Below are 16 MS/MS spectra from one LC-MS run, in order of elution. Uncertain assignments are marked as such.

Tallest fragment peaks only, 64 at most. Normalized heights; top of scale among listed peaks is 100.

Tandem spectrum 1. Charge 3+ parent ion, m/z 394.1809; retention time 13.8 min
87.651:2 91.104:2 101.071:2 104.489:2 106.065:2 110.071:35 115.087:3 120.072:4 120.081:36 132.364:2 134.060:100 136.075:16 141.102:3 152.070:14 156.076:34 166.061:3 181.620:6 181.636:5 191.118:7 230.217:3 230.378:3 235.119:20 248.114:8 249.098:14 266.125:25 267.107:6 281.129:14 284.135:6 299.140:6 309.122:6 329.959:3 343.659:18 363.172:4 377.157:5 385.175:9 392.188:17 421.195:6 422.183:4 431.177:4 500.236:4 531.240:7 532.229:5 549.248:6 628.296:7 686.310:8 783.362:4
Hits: unknown

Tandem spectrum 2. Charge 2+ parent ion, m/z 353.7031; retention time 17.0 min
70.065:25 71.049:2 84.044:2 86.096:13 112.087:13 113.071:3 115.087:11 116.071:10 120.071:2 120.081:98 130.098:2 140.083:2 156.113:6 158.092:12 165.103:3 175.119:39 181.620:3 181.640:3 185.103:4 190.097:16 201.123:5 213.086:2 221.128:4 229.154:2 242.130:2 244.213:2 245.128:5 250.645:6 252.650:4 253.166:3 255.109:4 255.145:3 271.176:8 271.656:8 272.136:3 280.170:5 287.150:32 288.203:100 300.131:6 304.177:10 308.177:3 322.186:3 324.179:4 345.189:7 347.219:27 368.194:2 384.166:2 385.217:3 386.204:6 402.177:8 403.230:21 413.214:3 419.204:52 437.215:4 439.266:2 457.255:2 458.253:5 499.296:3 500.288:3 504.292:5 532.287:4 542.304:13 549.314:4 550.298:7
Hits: unknown

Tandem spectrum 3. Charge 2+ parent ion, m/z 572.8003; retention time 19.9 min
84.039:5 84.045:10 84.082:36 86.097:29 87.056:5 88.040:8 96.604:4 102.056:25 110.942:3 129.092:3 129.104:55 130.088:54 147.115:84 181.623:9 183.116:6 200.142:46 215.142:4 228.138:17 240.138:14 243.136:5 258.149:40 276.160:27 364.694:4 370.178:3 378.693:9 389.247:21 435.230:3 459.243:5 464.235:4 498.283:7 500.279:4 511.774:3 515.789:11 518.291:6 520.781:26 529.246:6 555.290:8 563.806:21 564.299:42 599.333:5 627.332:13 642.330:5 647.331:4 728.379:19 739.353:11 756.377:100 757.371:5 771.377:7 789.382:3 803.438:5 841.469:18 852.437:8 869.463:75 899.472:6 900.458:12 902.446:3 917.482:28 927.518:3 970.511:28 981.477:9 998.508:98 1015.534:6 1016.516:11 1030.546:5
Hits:
  NLNREELEK (firm, 99%)
Mass error: -2.1 ppm | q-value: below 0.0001
Fragment assignments: y1 (147.115), y2 (276.160), y3 (389.247), y4 (518.291), y5 (647.331), y6 (803.438), y7 (917.482), y7++ (459.243), y8++ (515.789), b2 (228.138), b4 (498.283), b5 (627.332), b6 (756.377), b6++ (378.693), b7 (869.463), b7++ (435.230), b8 (998.508), y1-H2O (129.104), y1-NH3 (130.088), y2-H2O (258.149), y4-H2O (500.279), y7-H2O (899.472), y7-NH3 (900.458), b6-NH3 (739.353), b6-NH3++ (370.178), b7-NH3 (852.437), b8-NH3 (981.477), a1 (87.056), a2 (200.142), a5 (599.333), a6 (728.379), a7 (841.469), a8 (970.511), precursor-H2O++ (563.806), precursor-NH3++ (564.299), int EL-CO (215.142), int EL (243.136), int NREE (529.246), imm(E-H2O) (84.045), imm(K-NH3) (84.082), imm(L/I) (86.097), imm(E) (102.056)

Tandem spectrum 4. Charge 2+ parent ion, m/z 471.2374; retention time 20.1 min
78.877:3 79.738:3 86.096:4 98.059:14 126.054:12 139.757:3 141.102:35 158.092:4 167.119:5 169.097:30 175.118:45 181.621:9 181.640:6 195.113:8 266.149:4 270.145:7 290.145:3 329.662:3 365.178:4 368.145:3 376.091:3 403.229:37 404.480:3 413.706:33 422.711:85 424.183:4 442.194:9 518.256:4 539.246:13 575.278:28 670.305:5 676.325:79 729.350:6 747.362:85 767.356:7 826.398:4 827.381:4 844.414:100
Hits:
  PPATGDIDR (firm, 99%)
Mass error: -1.2 ppm | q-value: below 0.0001 | Species: Arabidopsis thaliana
Fragment assignments: y1 (175.118), y2 (290.145), y3 (403.229), y4 (518.256), y5 (575.278), y6 (676.325), y7 (747.362), y8 (844.414), y8++ (422.711), b2 (195.113), b3 (266.149), b6 (539.246), b8 (767.356), y1-NH3 (158.092), y6-H2O++ (329.662), y7-H2O (729.350), y7-H2O++ (365.178), y8-H2O (826.398), y8-NH3 (827.381), y8-H2O++ (413.706), a2 (167.119), int PA-CO (141.102), int PA (169.097), int PAT (270.145), int PATGD (442.194), imm(L/I) (86.096)

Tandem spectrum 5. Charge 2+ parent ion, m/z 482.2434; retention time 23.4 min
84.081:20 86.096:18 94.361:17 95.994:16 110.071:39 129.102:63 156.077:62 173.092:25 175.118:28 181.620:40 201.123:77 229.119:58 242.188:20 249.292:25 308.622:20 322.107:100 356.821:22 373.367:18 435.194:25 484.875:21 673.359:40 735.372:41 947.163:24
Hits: unidentified

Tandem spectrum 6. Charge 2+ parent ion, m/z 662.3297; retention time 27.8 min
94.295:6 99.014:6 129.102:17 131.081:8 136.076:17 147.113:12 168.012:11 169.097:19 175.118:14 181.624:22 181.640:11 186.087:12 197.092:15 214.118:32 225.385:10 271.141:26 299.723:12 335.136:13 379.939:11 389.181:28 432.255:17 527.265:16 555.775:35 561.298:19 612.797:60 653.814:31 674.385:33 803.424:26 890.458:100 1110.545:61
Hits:
  VNGYSEIEREK (firm, 99%)
Mass error: -1.4 ppm | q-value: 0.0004 | Species: Arabidopsis thaliana
Fragment assignments: y1 (147.113), y3 (432.255), y4 (561.298), y5 (674.385), y6 (803.424), y7 (890.458), y8++ (527.265), y9 (1110.545), y9++ (555.775), y10++ (612.797), b2 (214.118), b3 (271.141), y1-H2O (129.102), b2-NH3 (197.092), precursor-NH3++ (653.814), int NGY (335.136), imm(Y) (136.076)

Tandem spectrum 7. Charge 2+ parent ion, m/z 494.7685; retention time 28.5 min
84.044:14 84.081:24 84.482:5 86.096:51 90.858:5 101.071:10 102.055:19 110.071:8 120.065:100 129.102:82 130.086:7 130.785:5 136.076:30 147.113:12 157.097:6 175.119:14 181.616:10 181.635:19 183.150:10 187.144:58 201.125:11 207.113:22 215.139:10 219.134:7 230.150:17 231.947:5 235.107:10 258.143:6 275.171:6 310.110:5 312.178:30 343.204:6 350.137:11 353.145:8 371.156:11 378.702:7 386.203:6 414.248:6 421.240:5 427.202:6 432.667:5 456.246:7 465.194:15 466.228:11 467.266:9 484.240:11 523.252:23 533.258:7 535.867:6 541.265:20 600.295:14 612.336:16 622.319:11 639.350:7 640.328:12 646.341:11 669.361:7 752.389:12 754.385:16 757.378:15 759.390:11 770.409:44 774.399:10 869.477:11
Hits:
  TLQLEEQK (good, 85%)
Mass error: -1.2 ppm | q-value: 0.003
Fragment assignments: y1 (147.113), y2 (275.171), y4 (533.258), y5 (646.341), y6 (774.399), b2 (215.139), y1-H2O (129.102), y1-NH3 (130.086), y2-NH3 (258.143), y3-H2O (386.203), y6-NH3 (757.378), y6-H2O++ (378.702), y7-H2O (869.477), a2 (187.144), imm(E-H2O) (84.044), imm(K-NH3) (84.081), imm(L/I) (86.096), imm(Q) (101.071), imm(E) (102.055)

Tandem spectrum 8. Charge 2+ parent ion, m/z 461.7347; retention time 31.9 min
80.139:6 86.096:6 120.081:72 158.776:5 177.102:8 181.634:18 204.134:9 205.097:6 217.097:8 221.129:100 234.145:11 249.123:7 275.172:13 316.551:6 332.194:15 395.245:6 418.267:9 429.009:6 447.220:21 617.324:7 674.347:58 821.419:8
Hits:
  TFGGIDGAGK (firm, 99%)
Mass error: -0.8 ppm | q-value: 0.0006
Fragment assignments: y2 (204.134), y3 (275.172), y4 (332.194), y5 (447.220), y7 (617.324), y8 (674.347), y9 (821.419), b2 (249.123), a2 (221.129), int FG-CO (177.102), int FG (205.097), imm(L/I) (86.096), imm(F) (120.081)

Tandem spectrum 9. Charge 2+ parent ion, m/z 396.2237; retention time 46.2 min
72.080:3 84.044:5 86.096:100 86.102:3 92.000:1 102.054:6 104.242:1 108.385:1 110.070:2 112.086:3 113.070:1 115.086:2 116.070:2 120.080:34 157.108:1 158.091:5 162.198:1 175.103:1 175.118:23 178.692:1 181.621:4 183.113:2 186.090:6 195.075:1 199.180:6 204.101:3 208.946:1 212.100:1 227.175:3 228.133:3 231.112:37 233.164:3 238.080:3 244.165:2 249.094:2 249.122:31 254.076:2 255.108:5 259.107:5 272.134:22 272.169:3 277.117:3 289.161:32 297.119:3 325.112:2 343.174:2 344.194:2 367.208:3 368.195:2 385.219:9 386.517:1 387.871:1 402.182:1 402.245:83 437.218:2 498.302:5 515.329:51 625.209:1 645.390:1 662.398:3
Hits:
  EFIGLGR (tentative, 60%)
Fragment assignments: y1 (175.118), y4 (402.245), y5 (515.329), y6 (662.398), b2 (277.117), y1-H2O (157.108), y1-NH3 (158.091), y4-NH3 (385.219), y5-NH3 (498.302), b2-H2O (259.107), a1 (102.054), a2 (249.122), int GLG (228.133), imm(E-H2O) (84.044), imm(L/I) (86.096), imm(R-NH3) (112.086), imm(F) (120.080)

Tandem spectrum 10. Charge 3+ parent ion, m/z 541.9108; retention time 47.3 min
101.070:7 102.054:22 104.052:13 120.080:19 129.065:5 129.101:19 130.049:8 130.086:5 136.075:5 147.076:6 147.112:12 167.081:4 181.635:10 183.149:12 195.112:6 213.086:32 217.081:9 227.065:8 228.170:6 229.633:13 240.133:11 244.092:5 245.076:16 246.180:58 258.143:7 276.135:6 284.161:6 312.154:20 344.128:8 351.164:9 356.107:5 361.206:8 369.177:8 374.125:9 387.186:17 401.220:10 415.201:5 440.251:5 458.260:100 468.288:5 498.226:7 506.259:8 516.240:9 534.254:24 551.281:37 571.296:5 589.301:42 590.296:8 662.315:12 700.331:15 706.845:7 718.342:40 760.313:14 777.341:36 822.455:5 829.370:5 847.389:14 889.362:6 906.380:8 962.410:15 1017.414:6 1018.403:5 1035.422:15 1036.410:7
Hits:
  KEEFQDEEMPDVK (firm, 99%)
Mass error: -1.7 ppm | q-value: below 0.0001
Fragment assignments: y1 (147.112), y2 (246.180), y3 (361.206), y4 (458.260), y4++ (229.633), y5 (589.301), y6 (718.342), y7 (847.389), y8 (962.410), b2 (258.143), b3 (387.186), b4 (534.254), b5 (662.315), b6 (777.341), b7 (906.380), b8 (1035.422), y1-H2O (129.101), y1-NH3 (130.086), y2-H2O (228.170), y4-H2O (440.251), y6-H2O (700.331), y6-NH3++ (351.164), y7-H2O (829.370), b2-H2O (240.133), b3-H2O (369.177), b4-H2O (516.240), b6-NH3 (760.313), b7-NH3 (889.362), b8-H2O (1017.414), b8-NH3 (1018.403), a4 (506.259), int PD (213.086), int DE-CO (217.081), int DE-H2O (227.065), int QD (244.092), int DE (245.076), int FQ (276.135), int PDV (312.154), int MPD (344.128), imm(Q) (101.070), imm(E) (102.054), imm(M) (104.052), imm(F) (120.080)

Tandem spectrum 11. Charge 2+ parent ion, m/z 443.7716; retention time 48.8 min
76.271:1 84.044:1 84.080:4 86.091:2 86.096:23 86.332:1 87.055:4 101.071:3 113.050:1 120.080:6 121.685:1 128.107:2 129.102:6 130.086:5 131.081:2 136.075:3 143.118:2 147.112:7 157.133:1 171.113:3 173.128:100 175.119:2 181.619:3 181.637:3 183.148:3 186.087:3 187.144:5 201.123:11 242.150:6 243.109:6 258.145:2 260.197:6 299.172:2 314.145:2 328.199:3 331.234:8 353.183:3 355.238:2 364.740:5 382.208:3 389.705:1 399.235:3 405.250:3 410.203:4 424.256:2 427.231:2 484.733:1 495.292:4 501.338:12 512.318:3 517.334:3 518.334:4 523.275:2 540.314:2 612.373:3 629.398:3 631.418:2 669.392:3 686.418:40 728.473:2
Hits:
  SLGQGLALK (good, 85%)
Mass error: +0.3 ppm | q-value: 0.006
Fragment assignments: y1 (147.112), y2 (260.197), y3 (331.234), y5 (501.338), y6 (629.398), y7 (686.418), b2 (201.123), b3 (258.145), y1-H2O (129.102), y1-NH3 (130.086), y6-NH3 (612.373), y7-NH3 (669.392), a2 (173.128), int LG-CO (143.118), int LG (171.113), int GQ (186.087), int GLA (242.150), int GQG (243.109), int LGQ (299.172), imm(Q-NH3) (84.044), imm(K-NH3) (84.080), imm(L/I) (86.096), imm(Q) (101.071)

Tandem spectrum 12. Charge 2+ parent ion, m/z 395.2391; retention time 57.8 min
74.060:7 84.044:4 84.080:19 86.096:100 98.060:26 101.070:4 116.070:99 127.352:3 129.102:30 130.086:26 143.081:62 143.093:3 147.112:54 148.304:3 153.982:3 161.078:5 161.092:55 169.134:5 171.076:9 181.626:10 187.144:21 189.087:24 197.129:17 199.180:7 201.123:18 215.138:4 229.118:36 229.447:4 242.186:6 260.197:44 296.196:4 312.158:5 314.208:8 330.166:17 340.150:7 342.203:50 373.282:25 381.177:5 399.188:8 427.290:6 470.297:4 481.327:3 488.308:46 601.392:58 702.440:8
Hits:
  STLDLLK (firm, 98%)
Mass error: -0.9 ppm | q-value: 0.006
Fragment assignments: y1 (147.112), y2 (260.197), y3 (373.282), y4 (488.308), y5 (601.392), y6 (702.440), b2 (189.087), y1-H2O (129.102), y1-NH3 (130.086), y2-H2O (242.186), y4-H2O (470.297), b2-H2O (171.076), b4-H2O (399.188), a2 (161.092), int TL-CO (187.144), int TL-H2O (197.129), int LD-CO (201.123), int TL (215.138), int LD (229.118), int TLD-H2O (312.158), int TLD (330.166), int LDL (342.203), imm(T) (74.060), imm(K-NH3) (84.080), imm(L/I) (86.096)

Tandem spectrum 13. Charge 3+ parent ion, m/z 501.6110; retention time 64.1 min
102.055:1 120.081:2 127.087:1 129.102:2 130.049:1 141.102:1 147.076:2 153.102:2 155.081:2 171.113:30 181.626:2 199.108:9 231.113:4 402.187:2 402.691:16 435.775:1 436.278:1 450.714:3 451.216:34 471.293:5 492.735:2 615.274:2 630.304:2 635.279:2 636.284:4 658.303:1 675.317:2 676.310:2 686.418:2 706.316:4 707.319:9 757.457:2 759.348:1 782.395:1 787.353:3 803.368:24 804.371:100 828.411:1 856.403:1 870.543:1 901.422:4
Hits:
  QFEDILASKPQVK (good, 85%)
Mass error: -1.9 ppm | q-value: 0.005
Fragment assignments: y4 (471.293), y6 (686.418), y7 (757.457), y8 (870.543), y8++ (435.775), y1-H2O (129.102), b5-H2O (615.274), imm(E) (102.055), imm(F) (120.081)

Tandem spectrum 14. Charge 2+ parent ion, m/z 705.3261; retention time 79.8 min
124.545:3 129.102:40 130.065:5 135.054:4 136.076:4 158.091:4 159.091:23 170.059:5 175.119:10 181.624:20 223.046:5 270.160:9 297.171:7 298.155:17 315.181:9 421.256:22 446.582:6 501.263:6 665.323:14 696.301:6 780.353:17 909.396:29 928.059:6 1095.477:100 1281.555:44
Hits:
  KWWEDEDVFR (firm, 99%)
Mass error: -2.5 ppm | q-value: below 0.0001
Fragment assignments: y1 (175.119), y3 (421.256), y5 (665.323), y6 (780.353), y7 (909.396), y8 (1095.477), y9 (1281.555), b2 (315.181), b3 (501.263), y1-NH3 (158.091), b2-H2O (297.171), b2-NH3 (298.155), imm(W) (159.091)

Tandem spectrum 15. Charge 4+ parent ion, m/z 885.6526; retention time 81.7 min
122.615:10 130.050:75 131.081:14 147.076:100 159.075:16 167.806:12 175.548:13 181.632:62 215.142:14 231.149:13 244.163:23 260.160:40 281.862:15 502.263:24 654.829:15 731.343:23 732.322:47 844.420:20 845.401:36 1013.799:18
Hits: no peptide assigned

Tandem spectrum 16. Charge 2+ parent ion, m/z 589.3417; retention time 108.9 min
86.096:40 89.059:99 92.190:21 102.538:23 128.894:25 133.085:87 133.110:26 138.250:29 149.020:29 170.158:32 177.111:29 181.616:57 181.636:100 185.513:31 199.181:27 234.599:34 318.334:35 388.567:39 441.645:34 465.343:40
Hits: no reliable match

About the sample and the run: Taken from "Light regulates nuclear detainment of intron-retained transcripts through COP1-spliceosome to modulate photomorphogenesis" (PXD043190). The sample is from Arabidopsis thaliana. The sample: genotype: DCS1 overexpression (YFP tag); treatment: immunoprecipitation bait DCS1 (YFP tag). Peptides were generated by digestion with trypsin. Spectra were acquired by HCD fragmentation; the instrument was Orbitrap Fusion.